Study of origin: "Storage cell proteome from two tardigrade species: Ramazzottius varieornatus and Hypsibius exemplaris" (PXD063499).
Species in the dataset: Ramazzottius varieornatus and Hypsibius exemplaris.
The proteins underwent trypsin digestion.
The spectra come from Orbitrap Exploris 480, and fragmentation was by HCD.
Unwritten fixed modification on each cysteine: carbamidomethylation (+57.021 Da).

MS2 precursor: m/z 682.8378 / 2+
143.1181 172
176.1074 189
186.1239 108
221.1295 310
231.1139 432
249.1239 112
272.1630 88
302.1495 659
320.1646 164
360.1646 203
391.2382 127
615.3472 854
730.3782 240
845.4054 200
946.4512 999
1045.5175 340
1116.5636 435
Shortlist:
  FTAVTDDPETLR (very strong, 99%)
Monoisotopic mass: 1363.6620 Da; Mass error: -0.7 ppm; Share of listed intensity explained: 86%; Bond coverage: 6 of 11; Precursor neutral mass: 1363.661 Da; Order not fixed by the main ion series: F1-T2, P8-R12
Marked peaks:
y8	946.4512
y5	615.3472
b3-H2O	302.1495
y10	1116.5636
b2-H2O	231.1139
y9	1045.5175
a2	221.1295
y6	730.3782
y7	845.4054
b3	320.1646
b2	249.1239
internal TAV	272.1630